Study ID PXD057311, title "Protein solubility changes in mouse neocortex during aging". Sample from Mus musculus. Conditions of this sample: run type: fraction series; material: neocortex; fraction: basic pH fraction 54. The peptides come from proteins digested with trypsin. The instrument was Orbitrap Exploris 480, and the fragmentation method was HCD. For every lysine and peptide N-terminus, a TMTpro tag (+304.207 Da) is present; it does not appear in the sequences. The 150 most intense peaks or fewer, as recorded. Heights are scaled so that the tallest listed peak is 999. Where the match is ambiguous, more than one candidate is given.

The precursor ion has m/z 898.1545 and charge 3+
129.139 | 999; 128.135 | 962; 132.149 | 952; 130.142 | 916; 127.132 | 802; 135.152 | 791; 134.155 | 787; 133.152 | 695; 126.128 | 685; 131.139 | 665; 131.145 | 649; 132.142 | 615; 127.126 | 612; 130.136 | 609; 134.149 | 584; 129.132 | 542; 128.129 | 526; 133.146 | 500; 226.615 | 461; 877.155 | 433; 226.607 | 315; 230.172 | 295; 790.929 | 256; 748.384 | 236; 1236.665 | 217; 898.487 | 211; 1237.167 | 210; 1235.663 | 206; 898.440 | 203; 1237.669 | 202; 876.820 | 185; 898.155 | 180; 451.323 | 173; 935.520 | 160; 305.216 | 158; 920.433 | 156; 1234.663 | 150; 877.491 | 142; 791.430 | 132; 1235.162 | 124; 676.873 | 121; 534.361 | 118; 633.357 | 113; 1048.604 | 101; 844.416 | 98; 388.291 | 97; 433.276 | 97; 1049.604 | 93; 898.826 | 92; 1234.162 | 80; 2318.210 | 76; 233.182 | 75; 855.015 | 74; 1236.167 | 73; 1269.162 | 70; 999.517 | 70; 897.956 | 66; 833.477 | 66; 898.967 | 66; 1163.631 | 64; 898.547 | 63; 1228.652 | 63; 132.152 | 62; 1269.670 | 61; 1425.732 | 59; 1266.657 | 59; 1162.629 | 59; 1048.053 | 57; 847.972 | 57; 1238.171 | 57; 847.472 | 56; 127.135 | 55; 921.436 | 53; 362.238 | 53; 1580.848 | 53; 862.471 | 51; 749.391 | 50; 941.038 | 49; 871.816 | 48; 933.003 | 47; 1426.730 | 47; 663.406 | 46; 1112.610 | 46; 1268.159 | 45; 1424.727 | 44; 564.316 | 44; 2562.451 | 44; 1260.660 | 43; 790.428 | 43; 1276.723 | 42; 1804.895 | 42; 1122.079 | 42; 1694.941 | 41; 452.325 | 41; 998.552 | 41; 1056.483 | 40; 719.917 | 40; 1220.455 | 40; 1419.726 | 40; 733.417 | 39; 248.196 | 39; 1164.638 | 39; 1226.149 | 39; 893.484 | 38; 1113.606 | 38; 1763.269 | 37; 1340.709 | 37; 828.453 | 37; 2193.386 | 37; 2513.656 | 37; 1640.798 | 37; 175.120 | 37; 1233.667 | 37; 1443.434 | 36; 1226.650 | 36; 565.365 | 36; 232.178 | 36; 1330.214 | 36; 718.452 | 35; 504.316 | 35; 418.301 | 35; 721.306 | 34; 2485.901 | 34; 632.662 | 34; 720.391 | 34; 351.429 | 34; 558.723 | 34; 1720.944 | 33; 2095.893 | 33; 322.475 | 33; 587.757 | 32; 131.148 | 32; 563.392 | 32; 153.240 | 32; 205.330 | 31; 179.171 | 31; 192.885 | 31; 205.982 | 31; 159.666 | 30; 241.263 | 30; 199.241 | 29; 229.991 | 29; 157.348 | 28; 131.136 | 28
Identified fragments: 126.128 = reporter, 127.126 = reporter, 127.132 = reporter, 127.135 = reporter, 128.129 = reporter, 128.135 = reporter, 129.132 = reporter, 129.139 = reporter, 130.136 = reporter, 130.142 = reporter, 131.136 = reporter, 131.139 = reporter, 131.145 = reporter, 131.148 = reporter, 132.142 = reporter, 132.149 = reporter, 132.152 = reporter, 133.146 = reporter, 133.152 = reporter, 134.149 = reporter, 134.155 = reporter, 135.152 = reporter, 305.216 = whole tag, 362.238 = b1, 433.276 = b2, 451.323 = y1, 452.325 = y1 13C, 504.316 = b3, 534.361 = y2-CH4SO, 633.357 = b4, 663.406 = y3-CH4SO, 676.873 = b8²⁺, 718.452 = int GDKL, 720.391 = a5, 733.417 = b9²⁺, 748.384 = b5, 749.391 = b5 13C, 790.929 = b10²⁺, 791.430 = b10²⁺ 13C, 828.453 = y4, 847.472 = b11²⁺, 847.972 = b11²⁺ 13C, 876.820 = parent-CH4SO³⁺, 877.155 = parent-CH4SO³⁺ 13C, 877.491 = parent-CH4SO³⁺ 13C2, 898.155 = parent³⁺, 898.487 = parent³⁺ 13C, 898.826 = parent³⁺ 13C2, 920.433 = b7, 921.436 = b7 13C, 933.003 = b13²⁺, 935.520 = y11-H2O²⁺, 999.517 = y6, 1048.053 = b15²⁺, 1048.604 = y7-CH4SO, 1049.604 = y7-CH4SO 13C, 1112.610 = y7, 1113.606 = y7 13C, 1122.079 = y15-NH3²⁺, 1163.631 = y8-CH4SO, 1164.638 = y8-CH4SO 13C, 1276.723 = y9-CH4SO, 1340.709 = y9, 1580.848 = b10
Match: GAAEDGDKLDIGNTEM(ox)K - confident
PTMs: oxidation on M16; Chemical formula: C95[13C]21H193N23[15N]6O40S; Monoisotopic mass: 2691.4207 Da; Protein: B-cell receptor-associated protein 31 (Bcap31, Q61335)